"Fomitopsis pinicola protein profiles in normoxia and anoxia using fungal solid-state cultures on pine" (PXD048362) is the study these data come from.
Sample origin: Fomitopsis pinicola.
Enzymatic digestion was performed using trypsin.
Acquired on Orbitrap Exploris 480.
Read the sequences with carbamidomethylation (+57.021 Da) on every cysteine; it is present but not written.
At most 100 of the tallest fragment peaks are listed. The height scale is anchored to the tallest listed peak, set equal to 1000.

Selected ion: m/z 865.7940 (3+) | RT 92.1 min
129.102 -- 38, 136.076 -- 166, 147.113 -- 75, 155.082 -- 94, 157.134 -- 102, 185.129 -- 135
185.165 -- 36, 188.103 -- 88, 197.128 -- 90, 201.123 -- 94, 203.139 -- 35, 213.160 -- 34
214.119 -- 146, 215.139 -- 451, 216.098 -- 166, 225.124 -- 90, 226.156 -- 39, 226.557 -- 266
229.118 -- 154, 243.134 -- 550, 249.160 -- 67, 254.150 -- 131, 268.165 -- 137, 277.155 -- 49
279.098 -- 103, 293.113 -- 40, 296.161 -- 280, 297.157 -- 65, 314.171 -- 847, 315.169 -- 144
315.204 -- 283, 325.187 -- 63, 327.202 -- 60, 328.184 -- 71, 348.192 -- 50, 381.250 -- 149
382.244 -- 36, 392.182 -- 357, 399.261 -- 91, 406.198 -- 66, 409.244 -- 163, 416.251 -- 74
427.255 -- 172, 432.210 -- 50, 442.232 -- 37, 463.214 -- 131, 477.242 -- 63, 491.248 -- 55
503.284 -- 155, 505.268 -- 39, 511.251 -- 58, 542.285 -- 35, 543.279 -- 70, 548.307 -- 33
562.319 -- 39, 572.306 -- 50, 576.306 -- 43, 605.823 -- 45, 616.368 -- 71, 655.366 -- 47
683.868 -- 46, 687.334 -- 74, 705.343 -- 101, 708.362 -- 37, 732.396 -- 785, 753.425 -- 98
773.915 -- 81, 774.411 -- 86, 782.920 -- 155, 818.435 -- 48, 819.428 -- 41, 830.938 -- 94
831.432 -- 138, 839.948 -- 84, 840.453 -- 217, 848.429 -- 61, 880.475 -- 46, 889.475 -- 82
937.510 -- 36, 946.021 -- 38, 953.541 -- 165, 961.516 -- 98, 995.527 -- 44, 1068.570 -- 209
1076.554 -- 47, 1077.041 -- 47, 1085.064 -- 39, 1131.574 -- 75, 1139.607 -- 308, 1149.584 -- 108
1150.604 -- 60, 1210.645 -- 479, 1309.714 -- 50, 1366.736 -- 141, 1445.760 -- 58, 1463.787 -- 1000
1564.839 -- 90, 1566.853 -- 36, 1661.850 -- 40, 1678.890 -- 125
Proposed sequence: ELALYDIVNTPGVAADLSHISTPAK (0.50); else ELALYDIVNTPGVAADISHISTPAK (0.50)
The sequence fits with Ile and with Leu.
Precursor neutral mass: 2594.360 Da
Peak assignments under the best match:
147.113,y1+
315.204,y3+
416.251,y4+
503.284,y5+
616.368,y6+
753.425,y7+
840.453,y8+
953.541,y9+
1068.570,y10+
1139.607,y11+
1210.645,y12+
605.823,y12++
1309.714,y13+
655.366,y13++
1366.736,y14+
683.868,y14++
1463.787,y15+
732.396,y15++
1564.839,y16+
782.920,y16++
1678.890,y17+
839.948,y17++
889.475,y18++
946.021,y19++
1085.064,y21++
243.134,b2+
314.171,b3+
427.255,b4+
705.343,b6+
818.435,b7+
129.102,y1-H2O+
201.123,y2-NH3+
773.915,y16-H2O++
774.411,y16-NH3++
1661.850,y17-NH3+
830.938,y17-H2O++
831.432,y17-NH3++
880.475,y18-H2O++
937.510,y19-NH3++
1076.554,y21-NH3++
225.124,b2-H2O+
296.161,b3-H2O+
409.244,b4-H2O+
572.306,b5-H2O+
687.334,b6-H2O+
215.139,a2+
399.261,a4+
155.082,PG internal
157.134,LA-CO internal
185.129,LA internal
185.165,IV-CO internal
188.103,NT-CO internal
213.160,IV internal
214.119,VN internal
216.098,NT internal
229.118,DI internal
249.160,LY-CO internal
254.150,PGV internal
277.155,LY internal
279.098,YD internal
297.157,VNT-H2O internal
315.169,VNT internal
325.187,PGVA internal
327.202,IVN internal
328.184,DIV internal
348.192,ALY internal
392.182,LYD internal
442.232,DIVN internal
491.248,YDIV internal
505.268,LYDI internal
511.251,PGVAAD internal
136.076,imm. Y